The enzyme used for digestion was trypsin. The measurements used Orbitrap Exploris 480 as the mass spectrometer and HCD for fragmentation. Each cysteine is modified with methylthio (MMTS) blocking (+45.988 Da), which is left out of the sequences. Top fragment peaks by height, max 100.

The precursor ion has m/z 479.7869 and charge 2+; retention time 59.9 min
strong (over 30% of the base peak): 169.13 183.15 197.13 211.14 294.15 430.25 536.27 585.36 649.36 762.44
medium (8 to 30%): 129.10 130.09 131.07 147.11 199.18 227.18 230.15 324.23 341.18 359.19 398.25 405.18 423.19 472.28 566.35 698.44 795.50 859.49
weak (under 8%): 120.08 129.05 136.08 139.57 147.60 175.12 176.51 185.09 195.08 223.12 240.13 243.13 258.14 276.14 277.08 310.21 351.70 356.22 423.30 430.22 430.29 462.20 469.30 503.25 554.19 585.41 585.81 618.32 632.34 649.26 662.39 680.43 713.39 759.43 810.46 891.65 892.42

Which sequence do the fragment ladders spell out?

The precursor sits at m/z 479.7869 with charge 2+, so the neutral mass is 957.559 Da.

y fragments, read from the C-terminus, starting with one water and one proton (19.018):
y1 147.11: +128.09 = K
y2 294.15: +147.04 = M(+15.99)
y3 423.19: +129.04 = E
y4 536.27: +113.08 = L/I
y5 649.36: +113.09 = L/I
y6 762.44: +113.08 = L/I
y7 859.49: +97.05 = P
Last y -> MH+ (whole peptide): 99.08 = V

Series: b; read from: N-terminus; start: a proton (1.007):
b2 197.13: +196.12 = possibly P + V (order not shown)
b3 310.21: +113.08 = L/I
b4 423.30: +113.09 = L/I

Assigned peptide VPIIIEM[Oxidation]K, theoretical mass 957.557 Da. Telling L from I takes more than these masses.

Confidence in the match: 99%
Peak identities: 129.10 is y1-H2O | 130.09 is y1-NH3 | 147.11 is y1 | 169.13 is a2 | 183.15 is internal-PI-CO | 197.13 is b2 | 199.18 is internal-II-CO | 211.14 is internal-PI | 227.18 is internal-II | 230.15 is y2-CH4SO | 243.13 is internal-IE | 276.14 is y2-H2O | 277.08 is internal-EM[Oxidation] | 294.15 is y2 | 310.21 is b3 | 324.23 is internal-PII | 356.22 is internal-IIE | 359.19 is y3-CH4SO | 398.25 is y7-CH4SO++ | 405.18 is y3-H2O | 423.19 is y3 | 423.30 is b4 | 430.25 is y7++ | 469.30 is internal-IIIE | 472.28 is y4-CH4SO | 503.25 is internal-IIEM[Oxidation] | 536.27 is y4 | 566.35 is internal-PIIIE | 585.36 is y5-CH4SO | 649.36 is y5 | 698.44 is y6-CH4SO | 762.44 is y6 | 795.50 is y7-CH4SO | 859.49 is y7